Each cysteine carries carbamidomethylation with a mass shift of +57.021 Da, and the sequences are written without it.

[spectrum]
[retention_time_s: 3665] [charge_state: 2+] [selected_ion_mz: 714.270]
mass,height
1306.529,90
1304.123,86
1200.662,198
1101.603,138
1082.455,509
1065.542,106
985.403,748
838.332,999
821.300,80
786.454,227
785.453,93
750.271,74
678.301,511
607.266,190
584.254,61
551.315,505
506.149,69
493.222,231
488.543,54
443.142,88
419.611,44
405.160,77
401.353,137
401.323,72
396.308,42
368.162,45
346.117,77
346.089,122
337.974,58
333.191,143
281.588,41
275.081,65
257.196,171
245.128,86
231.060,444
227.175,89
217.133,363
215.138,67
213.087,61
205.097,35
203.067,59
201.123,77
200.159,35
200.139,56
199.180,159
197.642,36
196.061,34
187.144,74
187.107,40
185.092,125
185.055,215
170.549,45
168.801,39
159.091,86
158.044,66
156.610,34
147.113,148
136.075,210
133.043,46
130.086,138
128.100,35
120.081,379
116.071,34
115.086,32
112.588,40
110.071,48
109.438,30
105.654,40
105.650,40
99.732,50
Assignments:
m/z 120.08: F immonium
m/z 130.09: y1-NH3
m/z 133.04: C(cam) immonium
m/z 147.11: y1
m/z 159.09: W immonium
m/z 185.09: int(DP-CO)
m/z 203.07: a2
m/z 213.09: int(DP)
m/z 217.13: int(PF-CO)
m/z 231.06: b2
m/z 245.13: int(PF)
m/z 275.08: int(NC)
m/z 333.19: y2
m/z 346.09: b3
m/z 346.12: int(CAN)
m/z 405.16: int(PFC)
m/z 443.14: b4
m/z 493.22: y3
m/z 506.15: int(CANC)
m/z 607.27: y4
m/z 678.30: y5
m/z 750.27: int(PFCANC)
m/z 821.30: y6-NH3
m/z 838.33: y6
m/z 985.40: y7
m/z 1082.46: y8
Top hit: N(+0.98)DDPFCANCWK [98%]
Modifications: deamidation on N1
Formula: C60H82N16O21S2
Calculated monoisotopic mass: 1426.5282 Da
Backbone bonds with an ion: 9 of 10
Protein: Putative four and A half lim domains (A0A3Q0KCF3)
Location: 49-59
Taxon: Schistosoma mansoni
Residues the ladder does not order: N1-D2

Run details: Sample origin: Schistosoma mansoni. The sample: material: esophageal fragment of adult worm; time: adult, 45 days after mouse infection. The digestion used trypsin. Instrument for these spectra: Q Exactive HF.